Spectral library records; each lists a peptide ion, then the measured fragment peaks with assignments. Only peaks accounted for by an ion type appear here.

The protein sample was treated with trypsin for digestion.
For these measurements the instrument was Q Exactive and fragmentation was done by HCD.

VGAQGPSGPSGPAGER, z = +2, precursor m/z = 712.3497
101.0709 (291) "Q immonium"
127.0865 (40) "internal-GP-CO"
129.0660 (93) "internal-GA"
129.1026 (40) "a2"
155.0813 (71) "internal-GP"
157.0972 (307) "b2"
175.1194 (116) "y1"
186.0875 (47) "internal-QG"
200.1025 (183) "internal-AQ"
228.1349 (203) "b3"
257.1239 (250) "internal-GAQ"
314.1464 (107) "internal-GAQG"
328.1984 (89) "a4"
356.1931 (185) "b4"
361.1820 (71) "y3"
370.1730 (41) "internal-QGPS"
385.2172 (98) "a5"
385.6934 (46) "y8^2"
396.1929 (45) "b5-NH3"
410.2036 (37) "internal-PSGPA"
413.2152 (77) "b5"
414.2050 (110) "y9^2"
506.2491 (174) "y11^2"
534.7562 (196) "y12^2"
589.7815 (185) "y13-H2O^2"
598.7811 (94) "y13^2"
599.2855 (118) "y13^2+i"
654.3095 (81) "b8"
662.8138 (46) "y15^2"
673.3204 (87) "y7"
703.3416 (75) "prec-H2O^2"
770.3799 (497) "y8"
827.4005 (405) "y9"
914.4360 (160) "y10"
1011.4844 (735) "y11"
1068.5073 (999) "y12"
1179.5217 (89) "y13-NH3"
1196.5605 (63) "y13"
1324.6052 (74) "y15"
How sure: near certain

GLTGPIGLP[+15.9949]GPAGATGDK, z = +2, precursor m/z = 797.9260
127.0868 (15) "internal-GP-CO"
129.1021 (30) "y1-H2O"
143.1180 (60) "a2"
155.0821 (53) "internal-GP"
171.0769 (25) "internal-P[+15.9949]G"
171.1133 (59) "b2"
183.1498 (88) "internal-PI-CO"
211.1442 (36) "internal-PI"
254.1510 (15) "b3-H2O"
256.1320 (24) "internal-TGP"
268.1671 (103) "internal-GPI"
272.1611 (21) "b3"
311.1719 (76) "b4-H2O"
319.1632 (28) "y3"
325.1890 (27) "internal-GPIG"
329.1846 (36) "b4"
369.2151 (26) "internal-LTGP"
381.2519 (42) "internal-PIGL"
397.2480 (31) "internal-IGLP[+15.9949]"
398.2430 (19) "a5"
408.2254 (69) "b5-H2O"
420.2121 (61) "y4"
426.2387 (45) "b5"
443.7186 (24) "y10^2"
467.2268 (38) "internal-P[+15.9949]GPAGA"
491.2487 (28) "y5"
511.3246 (54) "a6"
521.3109 (68) "b6-H2O"
539.3230 (47) "b6"
548.2707 (61) "y6"
578.3312 (75) "b7-H2O"
596.3417 (28) "b7"
633.8444 (34) "y14^2"
662.3527 (23) "y15^2"
681.4365 (32) "a8"
691.4150 (72) "b8-H2O"
709.4263 (54) "b8"
716.3636 (66) "y8"
773.3785 (59) "y9"
868.4150 (53) "y10-H2O"
886.4305 (999) "y10"
999.5121 (86) "y11"
1056.5358 (248) "y12"
1169.6243 (29) "y13"
1266.6919 (60) "y14"
1323.6917 (22) "y15"
How sure: very likely